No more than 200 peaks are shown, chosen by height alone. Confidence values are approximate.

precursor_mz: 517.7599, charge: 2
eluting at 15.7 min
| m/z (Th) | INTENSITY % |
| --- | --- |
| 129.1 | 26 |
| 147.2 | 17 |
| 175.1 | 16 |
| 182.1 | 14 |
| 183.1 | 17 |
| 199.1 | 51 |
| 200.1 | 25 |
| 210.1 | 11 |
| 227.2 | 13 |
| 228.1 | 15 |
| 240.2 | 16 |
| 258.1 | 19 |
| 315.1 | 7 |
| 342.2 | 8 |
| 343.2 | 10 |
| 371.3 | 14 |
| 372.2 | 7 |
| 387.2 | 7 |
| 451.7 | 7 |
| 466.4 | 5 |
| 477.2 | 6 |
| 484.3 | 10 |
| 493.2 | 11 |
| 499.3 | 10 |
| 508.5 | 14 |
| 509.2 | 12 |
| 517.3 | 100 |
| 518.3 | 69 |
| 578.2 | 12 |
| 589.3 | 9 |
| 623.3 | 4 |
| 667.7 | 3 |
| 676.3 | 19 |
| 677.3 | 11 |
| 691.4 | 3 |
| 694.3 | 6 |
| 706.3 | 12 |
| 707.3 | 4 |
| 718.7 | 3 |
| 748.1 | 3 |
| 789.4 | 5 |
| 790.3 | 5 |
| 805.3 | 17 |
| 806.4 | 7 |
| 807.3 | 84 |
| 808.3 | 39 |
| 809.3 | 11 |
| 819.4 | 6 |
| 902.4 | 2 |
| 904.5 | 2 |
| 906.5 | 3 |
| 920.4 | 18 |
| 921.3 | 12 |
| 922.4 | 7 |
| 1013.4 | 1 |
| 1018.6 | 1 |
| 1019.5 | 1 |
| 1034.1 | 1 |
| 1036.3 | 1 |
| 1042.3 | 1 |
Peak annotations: 175.1 is y1 +R, 371.3 is y3 +PV, 589.3 is y5 +SM, 676.3 is y6 +S, 807.3 is y7 +M, 906.5 is y8 +V, 228.1 is b2 +QV, 789.4 is y7-H2O, 790.3 is y7-NH3, 210.1 is b2-H2O, 342.2 is b3-NH3, 677.3 is y6 isotope, 808.3 is y7 isotope
Peptide: QVMSSMPVR - very high
Modifications: none
Monoisotopic mass: 1033.5049 Da
Precursor mass error: +0.4 ppm
Share of listed intensity explained: 28%
Bond coverage: 6 of 8
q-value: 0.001
Precursor neutral mass: 1033.505 Da

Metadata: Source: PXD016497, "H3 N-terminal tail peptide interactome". The specimen is from Xenopus laevis. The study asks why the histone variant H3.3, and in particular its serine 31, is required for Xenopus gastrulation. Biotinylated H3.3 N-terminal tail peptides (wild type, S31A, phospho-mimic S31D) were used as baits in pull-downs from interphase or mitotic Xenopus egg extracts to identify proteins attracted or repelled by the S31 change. Streptavidin beads carrying biotinylated H3.3 tail peptides incubated with interphase or mitotic egg extracts, washed, on-bead trypsin/LysC digestion, C18 StageTip desalting; RSLCnano nanoLC coupled to an Orbitrap Fusion Tribrid; Sequest HF search (Proteome Discoverer). Recorded for this sample: material: egg extract; extract: biotinylated H3.3 N-terminal tail peptide pull-down, streptavidin beads. Proteins were digested with trypsin. Fragmentation type: HCD. MS2 resolution: low (0.5 m/z tolerance).